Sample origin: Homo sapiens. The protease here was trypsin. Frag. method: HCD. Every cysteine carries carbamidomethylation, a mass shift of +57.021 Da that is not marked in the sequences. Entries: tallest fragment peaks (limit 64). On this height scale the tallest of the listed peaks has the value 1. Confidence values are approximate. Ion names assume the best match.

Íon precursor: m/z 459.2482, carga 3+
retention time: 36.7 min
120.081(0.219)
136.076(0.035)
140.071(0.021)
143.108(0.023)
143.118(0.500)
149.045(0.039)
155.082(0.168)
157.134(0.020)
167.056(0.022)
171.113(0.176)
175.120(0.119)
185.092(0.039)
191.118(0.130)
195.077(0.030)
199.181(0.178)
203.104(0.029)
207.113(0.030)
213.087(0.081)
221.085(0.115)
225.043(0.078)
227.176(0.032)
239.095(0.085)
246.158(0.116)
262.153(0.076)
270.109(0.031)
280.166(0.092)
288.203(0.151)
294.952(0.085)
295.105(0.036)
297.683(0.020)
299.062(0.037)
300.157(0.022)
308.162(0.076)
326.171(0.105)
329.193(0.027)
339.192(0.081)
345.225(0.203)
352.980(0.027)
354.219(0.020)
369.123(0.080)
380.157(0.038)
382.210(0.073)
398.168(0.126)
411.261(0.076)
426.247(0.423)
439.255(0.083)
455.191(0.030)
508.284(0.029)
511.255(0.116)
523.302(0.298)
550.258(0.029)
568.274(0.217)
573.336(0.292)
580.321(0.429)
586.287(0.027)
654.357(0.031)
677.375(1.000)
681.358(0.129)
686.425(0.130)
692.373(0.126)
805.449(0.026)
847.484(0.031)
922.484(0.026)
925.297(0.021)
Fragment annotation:
  175.120 y1 +R
  329.193 y3 +GP
  426.247 y4 +P
  523.302 y5 +P
  262.153 y5(2+)
  580.321 y6 +G
  677.375 y7 +P
  339.192 y7(2+)
  847.484 y9 +GL
  171.113 b2 +GL
  300.157 b3 +E
  586.287 b7
  511.255 b6-H2O
  568.274 b7-H2O
  681.358 b8-H2O
  143.118 a2
  155.082 PG internal
Leading candidate: GLEGTAGLPGPPGPR
Certainty: 0.99
PTMs: none
Formula: C60H98N18O19
Bonds covered: 10 of 14
Protein match: Collagen alpha-1(XX) chain (COL20A1, Q9P218)
Protein's organism: Homo sapiens
Neutral mass: 1374.723 Da
Stretches of unproven order: G1-L2, G4-A6, G13-P14